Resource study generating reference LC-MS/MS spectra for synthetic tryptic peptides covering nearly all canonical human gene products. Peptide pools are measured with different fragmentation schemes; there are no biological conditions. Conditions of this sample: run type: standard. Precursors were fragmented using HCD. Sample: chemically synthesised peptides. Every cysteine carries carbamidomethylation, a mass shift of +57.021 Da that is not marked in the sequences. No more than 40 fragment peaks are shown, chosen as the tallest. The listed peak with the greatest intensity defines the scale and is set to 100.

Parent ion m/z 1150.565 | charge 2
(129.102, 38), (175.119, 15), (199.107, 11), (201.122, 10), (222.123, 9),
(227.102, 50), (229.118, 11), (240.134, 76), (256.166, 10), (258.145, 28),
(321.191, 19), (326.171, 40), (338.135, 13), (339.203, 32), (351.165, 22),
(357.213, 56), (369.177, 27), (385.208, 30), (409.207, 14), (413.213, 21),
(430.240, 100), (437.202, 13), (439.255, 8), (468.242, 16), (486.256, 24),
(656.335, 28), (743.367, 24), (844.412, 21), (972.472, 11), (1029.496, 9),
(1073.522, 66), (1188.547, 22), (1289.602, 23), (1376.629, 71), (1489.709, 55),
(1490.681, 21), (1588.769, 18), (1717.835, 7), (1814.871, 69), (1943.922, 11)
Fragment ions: 175.12 y1, 430.24 y4, 656.34 y6, 743.37 y7, 844.41 y8, 972.47 y9, 1073.52 y10, 1188.55 y11, 1289.60 y12, 1376.63 y13, 1489.71 y14, 1588.77 y15, 1717.84 y16, 1814.87 y17, 1943.92 y18, 258.15 b2, 357.21 b3, 486.26 b4, 413.21 y4-17, 240.13 b2-18, 339.20 b3-18, 468.24 b4-18, 199.11 int(EP-28), 201.12 int(LS), 227.10 int(EP), 229.12 int(VE), 326.17 int(VEP), 439.26 int(PEVL)
Proposed peptide: EKVEPEVLSTDTQTSPEPGTR [99%]
Mods: none | Molecular formula: C96H158N26O39 | Monoisotopic mass: 2299.1179 Da | Intensity explained: 81% | Bond coverage: 16 of 20